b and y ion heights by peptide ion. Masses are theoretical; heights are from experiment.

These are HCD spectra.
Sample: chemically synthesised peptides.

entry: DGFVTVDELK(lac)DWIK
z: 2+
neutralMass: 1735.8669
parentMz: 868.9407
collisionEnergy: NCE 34
mz: [147.113,173.056,260.197,320.124,419.193,446.276,520.240,561.303,619.309,761.419,874.503,1003.546,1118.573,1217.641,1318.689,1417.757]
intensity: [16,7,9,100,13,26,10,29,2,28,23,19,70,33,68,13]
label: ["y1","b2","y2","b3","b4","y3","b5","y4","b6","y5","y6","y7","y8","y9","y10","y11"]

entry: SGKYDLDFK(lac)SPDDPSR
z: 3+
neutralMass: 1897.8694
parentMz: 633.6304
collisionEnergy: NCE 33
mz: [137.081,145.061,175.119,180.106,262.151,273.156,343.659,359.204,387.175,390.182,436.219,474.231,487.233,551.246,563.774,589.258,607.290,664.330,686.310,773.342,779.357,926.425,973.458,1120.527,1126.542,1213.573]
intensity: [1,1,10,1,1,5,37,100,7,1,9,24,1,14,1,19,2,14,78,78,22,21,10,2,4,2]
label: ["b3 2+","b2","y1","y3 2+","y2","b3","y6 2+","y3","y7 2+","b7 2+","b4","y4","y8 2+","b5","b9 2+","y5","b10 2+","b6","y6","y7","b7","b8","y8","y9","b9","b10"]

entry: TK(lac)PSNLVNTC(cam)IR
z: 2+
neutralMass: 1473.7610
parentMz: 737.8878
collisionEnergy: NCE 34
mz: [175.119,288.203,302.171,762.393]
intensity: [43,12,100,5]
label: ["y1","y2","b2","y6"]

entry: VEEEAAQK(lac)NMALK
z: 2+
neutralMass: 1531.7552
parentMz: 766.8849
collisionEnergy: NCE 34
mz: [147.113,229.118,260.197,331.234,358.161,576.317,776.433,904.492,975.529,1046.566,1304.651]
intensity: [75,100,38,15,17,25,22,30,34,41,67]
label: ["y1","b2","y2","y3","b3","y5","y6","y7","y8","y9","y11"]

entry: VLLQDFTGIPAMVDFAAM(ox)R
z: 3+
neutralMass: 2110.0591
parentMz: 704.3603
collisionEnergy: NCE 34
mz: [175.119,213.160,393.191,464.229,514.239,562.765,611.297,726.324,825.392,874.467,956.433,987.551,1027.470,1124.523]
intensity: [76,43,23,36,26,23,63,100,79,38,49,24,40,68]
label: ["y1","b2","y3","y4","y9 2+","y10 2+","y5","y6","y7","b8","y8","b9","y9","y10"]

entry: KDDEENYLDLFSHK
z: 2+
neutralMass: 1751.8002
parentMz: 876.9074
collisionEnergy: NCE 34
mz: [147.113,244.129,284.172,359.156,371.204,488.199,518.272,561.733,617.241,618.275,631.356,731.284,746.383,803.855,812.860,859.467,894.348,1007.432,1022.531,1122.459,1136.573,1235.543,1265.616,1382.611,1394.659,1469.643,1509.686,1606.702,1624.713]
intensity: [29,45,89,52,100,16,63,4,27,6,80,22,63,8,24,56,29,26,54,76,50,29,38,23,22,22,27,14,42]
label: ["y1","b2","y2","b3","y3","b4","y4","b9 2+","b5","b10 2+","y5","b6","y6","b13 2+","y13 2+","y7","b7","b8","y8","b9","y9","b10","y10","b11","y11","b12","y12","b13","y13"]

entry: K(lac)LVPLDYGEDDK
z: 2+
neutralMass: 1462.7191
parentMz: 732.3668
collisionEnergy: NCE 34
mz: [147.113,262.140,314.207,377.167,413.276,506.209,526.233,563.231,575.767,726.294,841.321,901.503,954.405,1051.458,1150.526,1263.610]
intensity: [7,6,54,4,44,3,8,14,1,27,17,4,9,100,23,2]
label: ["y1","y2","b2","y3","b3","y4","y9 2+","y5","y10 2+","y6","y7","b7","y8","y9","y10","y11"]

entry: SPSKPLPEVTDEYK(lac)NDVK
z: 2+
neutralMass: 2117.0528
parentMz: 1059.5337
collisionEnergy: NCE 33
mz: [147.113,185.092,246.181,272.124,400.219,475.251,610.356,675.367,811.401,838.430,967.473,1183.548,1508.712,1718.848]
intensity: [20,72,12,37,55,14,29,21,26,20,33,24,91,100]
label: ["y1","b2","y2","b3","b4","y4","b6","y5","y13 2+","y6","y7","y9","y12","y14"]